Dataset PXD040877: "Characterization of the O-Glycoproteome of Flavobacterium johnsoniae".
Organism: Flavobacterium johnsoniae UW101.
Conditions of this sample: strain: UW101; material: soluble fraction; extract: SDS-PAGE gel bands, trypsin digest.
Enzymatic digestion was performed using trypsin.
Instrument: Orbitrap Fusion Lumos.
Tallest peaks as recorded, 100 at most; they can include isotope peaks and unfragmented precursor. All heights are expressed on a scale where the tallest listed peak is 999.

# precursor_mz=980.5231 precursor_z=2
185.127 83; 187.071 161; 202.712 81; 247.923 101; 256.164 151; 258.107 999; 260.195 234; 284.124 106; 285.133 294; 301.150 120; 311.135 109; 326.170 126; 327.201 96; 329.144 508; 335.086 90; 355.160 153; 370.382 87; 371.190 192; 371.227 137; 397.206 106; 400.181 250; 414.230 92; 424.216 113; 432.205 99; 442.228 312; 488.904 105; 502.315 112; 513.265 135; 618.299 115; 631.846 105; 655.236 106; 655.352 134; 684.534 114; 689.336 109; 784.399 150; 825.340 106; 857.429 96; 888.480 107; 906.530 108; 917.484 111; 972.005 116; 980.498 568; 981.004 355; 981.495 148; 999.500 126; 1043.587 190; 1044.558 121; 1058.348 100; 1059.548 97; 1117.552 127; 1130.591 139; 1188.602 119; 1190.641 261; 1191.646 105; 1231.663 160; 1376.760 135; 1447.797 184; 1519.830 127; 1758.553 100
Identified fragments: 185.127 [int. AL], 187.071 [b2], 256.164 [int. AAL], 258.107 [b3], 260.195 [y2], 285.133 [int. FH], 301.150 [a4], 311.135 [b4-H2O], 327.201 [int. AALA], 329.144 [b4], 371.190 [int. DAAL], 371.227 [y3-H2O], 414.230 [a5], 424.216 [b5-H2O], 442.228 [b5], 502.315 [y4], 513.265 [b6], 906.530 [y7], 917.484 [b10], 972.005 [prec-NH3++], 1043.587 [y8], 1190.641 [y9], 1191.646 [y9 isotope], 1376.760 [y11], 1447.797 [y12]
Interpretation: ADAALAASVFHFKEIEIK
ID confidence: 99%
Modifications: none
Precursor error: -7.6 ppm
Explained intensity: 52%
Bond coverage: 11 of 17
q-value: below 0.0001
Organism: Flavobacterium johnsoniae
Stretches of unproven order: A1-D2, S8-V9, F12-E14, I15-E16, I17-K18